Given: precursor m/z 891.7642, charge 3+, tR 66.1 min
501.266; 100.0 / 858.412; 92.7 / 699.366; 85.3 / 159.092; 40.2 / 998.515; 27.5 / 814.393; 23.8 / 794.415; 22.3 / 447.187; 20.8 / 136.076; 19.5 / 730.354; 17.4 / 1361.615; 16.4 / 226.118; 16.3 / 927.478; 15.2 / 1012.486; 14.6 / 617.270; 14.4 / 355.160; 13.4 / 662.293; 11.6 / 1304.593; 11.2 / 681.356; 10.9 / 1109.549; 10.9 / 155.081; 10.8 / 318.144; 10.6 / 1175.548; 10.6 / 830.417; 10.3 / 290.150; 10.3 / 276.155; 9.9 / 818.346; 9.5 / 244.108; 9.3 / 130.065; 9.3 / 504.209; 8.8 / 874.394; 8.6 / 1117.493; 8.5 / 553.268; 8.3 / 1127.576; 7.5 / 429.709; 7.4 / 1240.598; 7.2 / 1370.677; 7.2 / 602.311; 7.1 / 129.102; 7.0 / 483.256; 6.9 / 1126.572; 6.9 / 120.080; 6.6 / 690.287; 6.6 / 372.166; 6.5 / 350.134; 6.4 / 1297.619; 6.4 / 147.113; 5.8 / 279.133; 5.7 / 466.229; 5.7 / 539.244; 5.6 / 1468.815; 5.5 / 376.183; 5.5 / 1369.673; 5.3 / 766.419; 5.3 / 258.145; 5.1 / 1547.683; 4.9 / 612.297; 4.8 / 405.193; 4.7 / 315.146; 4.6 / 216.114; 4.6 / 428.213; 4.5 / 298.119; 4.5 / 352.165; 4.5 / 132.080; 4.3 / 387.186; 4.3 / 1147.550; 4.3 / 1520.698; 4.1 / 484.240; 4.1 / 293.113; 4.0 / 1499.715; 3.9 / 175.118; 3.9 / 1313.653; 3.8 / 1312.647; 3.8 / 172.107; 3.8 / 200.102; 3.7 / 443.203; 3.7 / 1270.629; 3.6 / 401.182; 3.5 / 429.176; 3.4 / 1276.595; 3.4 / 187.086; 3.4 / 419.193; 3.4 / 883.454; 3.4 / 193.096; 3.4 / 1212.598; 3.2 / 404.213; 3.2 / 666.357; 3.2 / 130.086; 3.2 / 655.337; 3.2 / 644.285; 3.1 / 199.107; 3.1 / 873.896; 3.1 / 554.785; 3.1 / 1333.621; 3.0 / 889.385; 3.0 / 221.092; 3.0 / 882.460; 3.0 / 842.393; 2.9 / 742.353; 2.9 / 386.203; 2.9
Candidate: M[+15.9949]TRPDLQPGYEGWQALDPTPQEK - 99%
Modifications: oxidation on M1; Precursor mass error: +6.2 ppm; Intensity explained: 82%; Cleavages seen: 18 of 22; From protein: Protein-glutamine gamma-glutamyltransferase 2 (TGM2, P21980); Protein's organism: Homo sapiens; Measured neutral mass: 2672.271 Da
Peak annotations: 129.102 -> y1-H2O, 130.086 -> y1-NH3, 136.076 -> imm Y, 147.113 -> y1, 155.081 -> internal-PG, 159.092 -> imm W, 172.107 -> internal-QA-CO, 199.107 -> internal-PT, 200.102 -> internal-QA, 216.114 -> internal-GW-CO, 221.092 -> a2, 226.118 -> internal-QP, 244.108 -> internal-GW, 258.145 -> y2-H2O, 276.155 -> y2, 293.113 -> internal-YE, 315.146 -> internal-WQ, 318.144 -> internal-PGY, 350.134 -> internal-GYE, 355.160 -> internal-PQE, 372.166 -> internal-GWQ, 386.203 -> y3-H2O, 404.213 -> y3, 405.193 -> b3, 428.213 -> internal-QALD, 429.709 -> b7^2, 443.203 -> internal-GWQA, 447.187 -> internal-PGYE, 483.256 -> y4-H2O, 501.266 -> y4, 504.209 -> internal-PGYEG, 554.785 -> y10-H2O^2, 602.311 -> y5, 617.270 -> b5, 644.285 -> b11-NH3^2, 666.357 -> b6-CH4SO, 681.356 -> y6-H2O, 690.287 -> internal-PGYEGW, 699.366 -> y6, 730.354 -> b6, 794.415 -> b7-CH4SO, 814.393 -> y7, 830.417 -> a7, 858.412 -> b7, 873.896 -> b15^2, 927.478 -> y8, 998.515 -> y9, 1012.486 -> b9, 1109.549 -> y10-NH3, 1126.572 -> y10, 1127.576 -> y10 iso1, 1147.550 -> a10, 1175.548 -> b10, 1240.598 -> b11-CH4SO, 1276.595 -> a11, 1297.619 -> b12-CH4SO, 1304.593 -> b11, 1312.647 -> y11, 1313.653 -> y11 iso1, 1333.621 -> a12, 1361.615 -> b12, 1369.673 -> y12, 1370.677 -> y12 iso1, 1547.683 -> b13

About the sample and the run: The origin of the sample is Homo sapiens. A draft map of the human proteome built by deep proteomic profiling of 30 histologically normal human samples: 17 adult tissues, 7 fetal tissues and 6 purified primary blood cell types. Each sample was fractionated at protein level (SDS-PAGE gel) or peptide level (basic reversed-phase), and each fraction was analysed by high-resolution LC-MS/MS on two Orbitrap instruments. Conditions of this sample: clinical group: histologically normal; time: adult; material: gallbladder; extract: basic reversed-phase peptide fractionation; method: basic reversed-phase fractionation, LTQ Orbitrap Elite; fraction: 11. Fragmentation by HCD.